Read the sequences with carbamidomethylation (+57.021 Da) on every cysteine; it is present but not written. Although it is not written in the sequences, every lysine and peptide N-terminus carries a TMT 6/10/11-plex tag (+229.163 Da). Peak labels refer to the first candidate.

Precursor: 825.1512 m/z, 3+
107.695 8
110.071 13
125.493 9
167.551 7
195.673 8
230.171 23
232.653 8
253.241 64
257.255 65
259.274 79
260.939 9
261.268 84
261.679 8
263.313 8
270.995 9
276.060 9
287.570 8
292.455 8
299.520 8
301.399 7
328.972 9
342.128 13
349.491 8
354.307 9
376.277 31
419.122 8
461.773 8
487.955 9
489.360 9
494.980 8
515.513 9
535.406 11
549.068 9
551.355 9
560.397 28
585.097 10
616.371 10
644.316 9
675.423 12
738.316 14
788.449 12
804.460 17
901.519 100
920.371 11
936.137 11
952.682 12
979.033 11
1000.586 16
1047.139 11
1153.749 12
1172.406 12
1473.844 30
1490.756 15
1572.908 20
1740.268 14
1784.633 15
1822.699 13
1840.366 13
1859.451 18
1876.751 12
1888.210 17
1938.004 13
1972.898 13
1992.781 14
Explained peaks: 376.277: y1; 489.360: y2; 560.397: y3; 675.423: y4; 804.460: y5; 901.519: y6; 1000.586: y7; 616.371: b7++; 1473.844: b9; 1572.908: b10; 342.128: PED internal; 230.171: tag ion
Leading candidate: SLKESEVLEVPEDALK
Estimated confidence: 0.99
Molecular formula: C102[13C]12H192N21[15N]3O35; Calculated monoisotopic mass: 2472.4296 Da; Mass error: +0.9 ppm; Intensity explained: 28%; Cleavages seen: 8 of 15; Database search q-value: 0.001; From protein: La-related protein 1 (MGAL_10B061998, A0A8B6CGM4); Residues: 395-410; Taxon: Mytilus galloprovincialis; Neutral mass: 2472.432 Da; Stretches of unproven order: S1-V7, L8-E9

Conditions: The sample originates from Mytilus galloprovincialis. Recorded for this sample: run type: fraction series; material: gills; mixed conditions: control, solvent control (acetone) and TDCPP 10 µg/L at 7 and 28 days; extract: high pH reversed-phase peptide fraction; fraction: fraction 4. For digestion, trypsin was used. Mass spectrometer: LTQ Orbitrap Elite.